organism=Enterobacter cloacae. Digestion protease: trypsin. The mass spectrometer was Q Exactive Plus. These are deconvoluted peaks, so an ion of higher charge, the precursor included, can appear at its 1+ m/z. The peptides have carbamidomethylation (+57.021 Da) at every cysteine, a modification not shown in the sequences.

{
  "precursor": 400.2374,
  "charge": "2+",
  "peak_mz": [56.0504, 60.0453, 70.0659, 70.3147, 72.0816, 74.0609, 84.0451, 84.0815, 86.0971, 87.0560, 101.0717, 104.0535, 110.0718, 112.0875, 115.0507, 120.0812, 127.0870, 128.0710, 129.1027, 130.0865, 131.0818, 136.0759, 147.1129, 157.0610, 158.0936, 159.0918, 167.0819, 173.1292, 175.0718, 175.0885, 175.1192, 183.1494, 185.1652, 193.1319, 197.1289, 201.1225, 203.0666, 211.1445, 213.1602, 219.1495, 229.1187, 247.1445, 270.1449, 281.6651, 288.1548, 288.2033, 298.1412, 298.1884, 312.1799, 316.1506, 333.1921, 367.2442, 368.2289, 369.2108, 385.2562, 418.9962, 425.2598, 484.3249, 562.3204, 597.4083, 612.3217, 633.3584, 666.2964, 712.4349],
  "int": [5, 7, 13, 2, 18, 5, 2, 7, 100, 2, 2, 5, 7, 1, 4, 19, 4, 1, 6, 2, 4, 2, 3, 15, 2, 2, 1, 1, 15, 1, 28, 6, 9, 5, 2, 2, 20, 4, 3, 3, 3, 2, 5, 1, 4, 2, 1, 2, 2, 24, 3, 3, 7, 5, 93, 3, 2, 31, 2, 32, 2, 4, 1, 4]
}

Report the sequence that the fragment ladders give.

At charge 2+, a precursor m/z of 400.2374 gives a neutral mass of 798.460 Da.

We read the y series from the C-terminus, starting from water plus a proton (19.018):
y1 175.1192: +156.1014 = R
y2 288.2033: +113.0841 = L/I
y3 385.2562: +97.0529 = P
y4 484.3249: +99.0687 = V
y5 597.4083: +113.0834 = L/I
y6 712.4349: +115.0266 = D
Between the last y ion and the whole peptide (MH+): 87.03 = S

Starting from a proton (1.007), the b series reads from the N-terminus:
b2 203.0666: +202.0593 = possibly A + M, or D + S
b3 316.1506: +113.0840 = L/I

The peptide comes out as SDLVPIR, calculated mass 798.460 Da. Telling L from I takes more than these masses.

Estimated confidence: very strong
Assigned peaks: 175.1192 -> y1, 288.2033 -> y2, 385.2562 -> y3, 484.3249 -> y4, 597.4083 -> y5, 712.4349 -> y6, 203.0666 -> b2, 316.1506 -> b3, 158.0936 -> y1-NH3, 367.2442 -> y3-H2O, 368.2289 -> y3-NH3, 298.1412 -> b3-H2O, 60.0453 -> a1, 175.0718 -> a2, 288.1548 -> a3, 183.1494 -> internal-PI-CO, 185.1652 -> internal-LV-CO, 197.1289 -> internal-VP, 201.1225 -> internal-DL-CO, 211.1445 -> internal-PI, 213.1602 -> internal-LV, 229.1187 -> internal-DL, 70.0659 -> imm P, 72.0816 -> imm V, 86.0971 -> imm L/I, 112.0875 -> imm R-NH3